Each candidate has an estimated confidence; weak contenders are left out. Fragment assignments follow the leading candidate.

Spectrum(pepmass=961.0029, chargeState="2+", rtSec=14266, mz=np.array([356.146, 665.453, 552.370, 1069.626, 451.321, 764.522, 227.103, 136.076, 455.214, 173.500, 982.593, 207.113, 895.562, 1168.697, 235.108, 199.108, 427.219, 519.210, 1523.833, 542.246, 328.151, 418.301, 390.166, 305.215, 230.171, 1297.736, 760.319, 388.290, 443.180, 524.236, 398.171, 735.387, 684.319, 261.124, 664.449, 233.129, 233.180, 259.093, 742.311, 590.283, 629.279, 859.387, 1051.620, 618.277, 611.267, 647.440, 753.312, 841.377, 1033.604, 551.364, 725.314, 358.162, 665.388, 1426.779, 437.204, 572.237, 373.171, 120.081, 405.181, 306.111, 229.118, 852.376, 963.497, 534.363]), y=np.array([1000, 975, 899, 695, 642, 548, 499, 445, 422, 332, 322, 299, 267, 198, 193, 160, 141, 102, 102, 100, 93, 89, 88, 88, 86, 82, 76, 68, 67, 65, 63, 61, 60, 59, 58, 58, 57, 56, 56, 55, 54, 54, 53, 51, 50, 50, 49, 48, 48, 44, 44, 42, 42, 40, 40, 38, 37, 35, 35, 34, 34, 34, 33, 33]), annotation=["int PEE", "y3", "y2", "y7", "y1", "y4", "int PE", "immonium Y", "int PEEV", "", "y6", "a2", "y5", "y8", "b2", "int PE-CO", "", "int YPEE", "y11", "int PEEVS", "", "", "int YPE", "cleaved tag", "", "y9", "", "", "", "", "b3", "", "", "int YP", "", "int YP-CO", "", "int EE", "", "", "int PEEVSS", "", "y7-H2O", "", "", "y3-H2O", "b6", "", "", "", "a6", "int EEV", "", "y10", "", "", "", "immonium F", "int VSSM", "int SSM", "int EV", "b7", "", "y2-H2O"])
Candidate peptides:
1. SFYPEEVSSMVLTK[TMTpro] (99%)
Molecular formula: C81[13C]7H138N16[15N]2O27S; Mass error: +1.9 ppm; Intensity explained: 83%; Backbone bonds with an ion: 12 of 13; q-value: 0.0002; From protein: Heat shock cognate 71 kDa protein (Hspa8, P63017); Species: Mus musculus; Order taken from the database: S1-F2

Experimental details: The analysed material came from Mus musculus. The digestion used trypsin. Recorded with HCD fragmentation (instrument: Orbitrap Fusion).